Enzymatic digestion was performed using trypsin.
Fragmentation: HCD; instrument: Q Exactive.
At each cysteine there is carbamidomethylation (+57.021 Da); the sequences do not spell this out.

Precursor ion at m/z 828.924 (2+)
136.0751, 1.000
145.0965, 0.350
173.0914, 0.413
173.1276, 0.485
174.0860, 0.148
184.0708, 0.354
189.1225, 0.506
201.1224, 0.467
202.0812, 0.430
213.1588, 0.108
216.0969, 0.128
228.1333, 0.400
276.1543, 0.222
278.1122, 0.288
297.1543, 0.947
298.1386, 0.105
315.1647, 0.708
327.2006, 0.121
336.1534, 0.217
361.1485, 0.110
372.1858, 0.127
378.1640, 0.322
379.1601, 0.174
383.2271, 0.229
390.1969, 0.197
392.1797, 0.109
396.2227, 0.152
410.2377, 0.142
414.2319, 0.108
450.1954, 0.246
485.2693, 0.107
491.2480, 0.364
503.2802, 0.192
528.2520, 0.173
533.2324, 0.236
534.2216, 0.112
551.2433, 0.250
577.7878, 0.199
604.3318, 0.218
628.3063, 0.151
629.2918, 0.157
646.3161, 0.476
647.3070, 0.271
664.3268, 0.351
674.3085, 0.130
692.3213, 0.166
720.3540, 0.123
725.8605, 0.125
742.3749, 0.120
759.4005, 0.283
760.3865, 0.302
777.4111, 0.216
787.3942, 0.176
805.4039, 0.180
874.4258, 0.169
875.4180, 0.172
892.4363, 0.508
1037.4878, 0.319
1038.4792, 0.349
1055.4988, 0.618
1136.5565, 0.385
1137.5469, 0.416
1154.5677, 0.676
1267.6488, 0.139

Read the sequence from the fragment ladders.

Precursor m/z 828.924, charge 2+, neutral mass 1655.833 Da.

Reading from the C-terminal end, the y series starts at water plus a proton (19.018):
y2 189.1225: +170.1047 = possibly A + V, or G + L/I (order not shown)
y3 276.1543: +87.0318 = S
y4 390.1969: +114.0426 = N
y5 503.2802: +113.0833 = L/I
Remainder from the last y ion to MH+: 1153.56 = an unread stretch

From the N-terminus, the b series, with one proton (1.007) as its origin:
b2 173.0914: +172.0841 = possibly A + T (order not shown)
b3 336.1534: +163.0620 = Y
b4 450.1954: +114.0420 = N
b5 551.2433: +101.0479 = T
b6 664.3268: +113.0835 = L/I
b7 777.4111: +113.0843 = L/I
b8 892.4363: +115.0252 = D
b9 1055.4988: +163.0625 = Y
b10 1154.5677: +99.0689 = V
b11 1267.6488: +113.0811 = L/I

What the steps support is [gap 172.0841]YNTLLDYVLNS[gap 170.1047]; they leave the rest open. Mass does not tell L from I, so L stands for either.

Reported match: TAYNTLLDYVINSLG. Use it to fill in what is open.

172.0841 = TA (calculated 172.085)
170.1047 = LG (calculated 170.106)
Whole peptide: calculated 1655.841 Da, measured 1655.833.

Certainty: firm
Assignments:
ion	m/z
immonium Y	136.0751
a2	145.0965
b2	173.0914
int. SL-CO	173.1276
int. NS-CO	174.0860
int. NS-H2O	184.0708
y2	189.1225
int. SL	201.1224
int. NS	202.0812
int. VI	213.1588
int. NT	216.0969
int. IN	228.1333
y3	276.1543
int. YN	278.1122
int. INS-H2O	297.1543
int. INS	315.1647
int. VIN	327.2006
b3	336.1534
int. YNT-H2O	361.1485
y4-H2O	372.1858
int. DYV	378.1640
int. YNT	379.1601
y4	390.1969
int. LDY	392.1797
int. VINS	414.2319
b4	450.1954
y5-H2O	485.2693
int. LDYV	491.2480
y5	503.2802
b5-H2O	533.2324
b5-NH3	534.2216
b5	551.2433
b6-H2O	646.3161
b6-NH3	647.3070
b6	664.3268
b7-H2O	759.4005
b7-NH3	760.3865
b7	777.4111
b8-H2O	874.4258
b8-NH3	875.4180
b8	892.4363
b9-H2O	1037.4878
b9-NH3	1038.4792
b9	1055.4988
b10-H2O	1136.5565
b10-NH3	1137.5469
b10	1154.5677
b11	1267.6488